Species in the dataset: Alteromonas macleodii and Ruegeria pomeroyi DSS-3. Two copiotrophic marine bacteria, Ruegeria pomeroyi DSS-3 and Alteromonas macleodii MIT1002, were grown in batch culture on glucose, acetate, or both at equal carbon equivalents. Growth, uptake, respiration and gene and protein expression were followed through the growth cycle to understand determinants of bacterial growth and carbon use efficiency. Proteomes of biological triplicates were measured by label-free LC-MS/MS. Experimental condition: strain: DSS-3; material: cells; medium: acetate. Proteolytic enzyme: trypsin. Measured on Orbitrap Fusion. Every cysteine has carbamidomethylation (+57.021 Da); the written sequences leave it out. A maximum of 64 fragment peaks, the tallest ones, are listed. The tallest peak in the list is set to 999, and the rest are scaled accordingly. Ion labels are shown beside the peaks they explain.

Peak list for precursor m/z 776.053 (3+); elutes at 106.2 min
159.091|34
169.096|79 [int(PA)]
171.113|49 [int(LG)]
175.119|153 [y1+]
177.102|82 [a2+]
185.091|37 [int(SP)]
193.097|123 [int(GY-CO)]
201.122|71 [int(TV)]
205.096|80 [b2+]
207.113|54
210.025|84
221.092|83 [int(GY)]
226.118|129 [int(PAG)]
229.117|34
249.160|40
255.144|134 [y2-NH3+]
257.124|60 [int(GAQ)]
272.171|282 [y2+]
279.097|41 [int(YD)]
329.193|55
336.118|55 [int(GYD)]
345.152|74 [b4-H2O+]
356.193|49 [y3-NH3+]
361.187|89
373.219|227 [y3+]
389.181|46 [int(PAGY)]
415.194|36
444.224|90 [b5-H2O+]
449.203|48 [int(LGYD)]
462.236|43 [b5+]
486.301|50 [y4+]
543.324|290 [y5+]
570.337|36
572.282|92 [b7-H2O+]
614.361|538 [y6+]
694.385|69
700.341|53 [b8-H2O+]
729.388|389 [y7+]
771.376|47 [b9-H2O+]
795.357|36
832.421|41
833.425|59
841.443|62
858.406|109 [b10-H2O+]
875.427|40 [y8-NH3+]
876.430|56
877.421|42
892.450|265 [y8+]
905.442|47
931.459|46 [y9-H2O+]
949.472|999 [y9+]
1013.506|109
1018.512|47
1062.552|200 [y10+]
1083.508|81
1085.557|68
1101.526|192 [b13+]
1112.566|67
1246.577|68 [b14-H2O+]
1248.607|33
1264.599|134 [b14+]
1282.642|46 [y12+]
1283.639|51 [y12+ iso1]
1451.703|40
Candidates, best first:
- GFGTVGAQASPAGYLGYDAGLTPR (confidence 0.99)
Modified residues: none
Bond coverage: 14 of 23
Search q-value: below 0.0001
Protein: Oligopeptide/dipeptide ABC transporter, periplasmic substrate-binding protein (SPO3774, Q5LLZ1)
Measured neutral mass: 2325.137 Da